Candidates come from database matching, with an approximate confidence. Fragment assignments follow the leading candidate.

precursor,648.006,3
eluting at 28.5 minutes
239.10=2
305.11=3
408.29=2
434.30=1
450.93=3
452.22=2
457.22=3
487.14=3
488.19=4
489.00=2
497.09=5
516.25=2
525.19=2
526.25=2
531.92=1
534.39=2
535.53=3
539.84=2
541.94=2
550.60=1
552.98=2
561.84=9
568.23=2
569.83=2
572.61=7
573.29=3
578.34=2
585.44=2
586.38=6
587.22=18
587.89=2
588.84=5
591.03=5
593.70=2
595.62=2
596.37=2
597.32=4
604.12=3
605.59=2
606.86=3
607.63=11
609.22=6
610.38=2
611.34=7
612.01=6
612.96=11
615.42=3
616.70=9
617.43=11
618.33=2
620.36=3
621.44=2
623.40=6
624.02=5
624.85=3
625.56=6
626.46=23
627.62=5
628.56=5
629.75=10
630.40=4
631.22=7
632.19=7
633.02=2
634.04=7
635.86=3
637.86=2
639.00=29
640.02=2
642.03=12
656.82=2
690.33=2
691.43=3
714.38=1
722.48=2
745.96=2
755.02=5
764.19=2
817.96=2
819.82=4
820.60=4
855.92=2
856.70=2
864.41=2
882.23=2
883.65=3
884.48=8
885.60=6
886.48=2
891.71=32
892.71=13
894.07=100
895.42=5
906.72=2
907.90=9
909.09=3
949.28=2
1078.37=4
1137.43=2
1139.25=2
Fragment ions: 561.84 y6^2; 626.46 y7^2; 755.02 y9^2; 691.43 b3; 1078.37 b6; 884.48 b9^2; 617.43 y7-18^2; 534.39 a2; 642.03 parent-18^3
Call: (+304.21)-EQEEEEQK(+304.21)ER (0.90)
Mods: a TMTpro tag on the N-terminus and a TMTpro tag on K8
Monoisotopic mass: 1940.9936 Da
Explained intensity: 13%
Backbone bonds with an ion: 5 of 9
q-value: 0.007
Protein: Apoptotic chromatin condensation inducer in the nucleus (ACIN1, Q9UKV3)
Taxon: Homo sapiens
Observed mass: 1940.996 Da
Order not shown by the fragments: Q2-E3, Q7-E9

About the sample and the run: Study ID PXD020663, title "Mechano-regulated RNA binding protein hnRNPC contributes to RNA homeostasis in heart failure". This one is from Homo sapiens. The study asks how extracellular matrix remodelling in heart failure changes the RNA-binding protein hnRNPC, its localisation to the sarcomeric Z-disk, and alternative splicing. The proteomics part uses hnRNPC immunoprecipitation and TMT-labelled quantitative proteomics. enzyme=trypsin. The measurements used Orbitrap Fusion Lumos as the mass spectrometer and CID for fragmentation. Fragment tolerance: 0.5 m/z.